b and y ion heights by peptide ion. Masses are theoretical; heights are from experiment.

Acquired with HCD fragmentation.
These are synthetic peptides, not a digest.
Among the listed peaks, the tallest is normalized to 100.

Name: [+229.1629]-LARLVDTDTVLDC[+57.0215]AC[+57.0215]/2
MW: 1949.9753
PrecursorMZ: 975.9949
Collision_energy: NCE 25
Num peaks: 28
179.048 11 y(1)
250.086 11 y(2)
343.254 3 b(1)
410.116 14 y(3)
525.143 9 y(4)
557.327 15 b(8)^2
570.393 2 b(3)
607.851 4 b(9)^2
638.227 16 y(5)
657.385 13 b(10)^2
713.927 22 b(11)^2
737.296 2 y(6)
771.440 100 b(12)^2
782.545 8 b(5)
838.343 9 y(7)
851.456 50 b(13)^2
886.974 73 b(14)^2
897.572 23 b(6)
998.620 3 b(7)
1054.418 10 y(9)
1113.646 19 b(8)
1169.445 2 y(10)
1214.694 5 b(9)
1313.763 21 b(10)
1426.847 14 b(11)
1541.874 10 b(12)
1608.736 2 y(14)
1772.941 3 b(14)

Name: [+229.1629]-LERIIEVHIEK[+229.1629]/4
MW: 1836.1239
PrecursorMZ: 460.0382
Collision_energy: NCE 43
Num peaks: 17
314.703 22 b(3)^2
343.254 6 b(1)
371.245 7 b(4)^2
376.276 38 y(1)
378.234 6 y(4)^2
427.787 12 b(5)^2
472.297 6 b(2)
492.308 100 b(6)^2
505.318 57 y(2)
541.842 16 b(7)^2
610.372 6 b(8)^2
618.402 16 y(3)
628.398 2 b(3)
755.461 1 y(4)
854.566 1 b(5)
983.609 11 b(6)
1082.677 3 b(7)

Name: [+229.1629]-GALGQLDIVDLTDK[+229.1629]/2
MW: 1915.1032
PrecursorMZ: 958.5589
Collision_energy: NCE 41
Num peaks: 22
287.192 37 b(1)
358.229 82 b(2)
376.276 100 y(1)
471.313 43 b(3)
491.303 19 y(2)
528.334 36 b(4)
592.350 20 y(3)
656.393 51 b(5)
705.434 31 y(4)
769.477 14 b(6)
820.461 14 y(5)
884.504 83 b(7)
919.530 9 y(6)
997.588 13 b(8)
1032.614 7 y(7)
1096.656 6 b(9)
1147.641 5 y(8)
1211.683 16 b(10)
1260.725 2 y(9)
1324.767 2 b(11)
1445.805 2 y(11)
1540.842 2 b(13)

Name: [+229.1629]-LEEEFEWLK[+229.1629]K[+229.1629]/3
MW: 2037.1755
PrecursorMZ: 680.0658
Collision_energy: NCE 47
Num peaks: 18
343.254 58 b(1)
367.270 3 y(2)^2
376.276 100 y(1)
423.812 8 y(3)^2
472.297 60 b(2)
516.852 18 y(4)^2
601.339 56 b(3)
719.429 4 y(7)^2
730.382 78 b(4)
733.534 19 y(2)
783.950 3 y(8)^2
846.618 12 y(3)
877.450 33 b(5)
1006.493 57 b(6)
1032.697 6 y(4)
1161.740 4 y(5)
1192.572 12 b(7)
1305.656 3 b(8)

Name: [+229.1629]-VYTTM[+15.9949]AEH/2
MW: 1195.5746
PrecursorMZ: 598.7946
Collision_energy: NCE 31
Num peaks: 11
156.077 100 y(1)
285.119 11 y(2)
329.239 10 b(1)
356.156 8 y(3)
492.302 7 b(2)
593.350 9 b(3)
694.397 18 b(4)
841.433 16 b(5)
868.351 3 y(7)
912.470 18 b(6)
1041.512 48 b(7)

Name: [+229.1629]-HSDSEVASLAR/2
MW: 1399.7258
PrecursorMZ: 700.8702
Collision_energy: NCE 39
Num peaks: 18
175.119 100 y(1)
246.156 13 y(2)
367.229 57 b(1)
393.185 37 b(5)^2
442.719 37 b(6)^2
446.272 14 y(4)
478.238 33 b(7)^2
517.309 16 y(5)
569.288 68 b(3)
616.378 18 y(6)
656.320 12 b(4)
785.363 60 b(5)
832.452 97 y(8)
947.479 16 y(9)
955.468 26 b(7)
1034.511 64 y(10)
1042.500 18 b(8)
1226.621 22 b(10)

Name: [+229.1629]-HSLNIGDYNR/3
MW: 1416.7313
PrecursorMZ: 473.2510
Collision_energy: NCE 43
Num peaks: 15
175.119 37 y(1)
184.118 24 b(1)^2
227.634 28 b(2)^2
284.176 4 b(3)^2
289.162 10 y(2)
341.198 12 b(4)^2
367.229 85 b(1)
452.225 71 y(3)
454.261 100 b(2)
567.252 10 y(4)
567.345 21 b(3)
624.274 55 y(5)
681.388 29 b(4)
737.358 12 y(6)
851.401 9 y(7)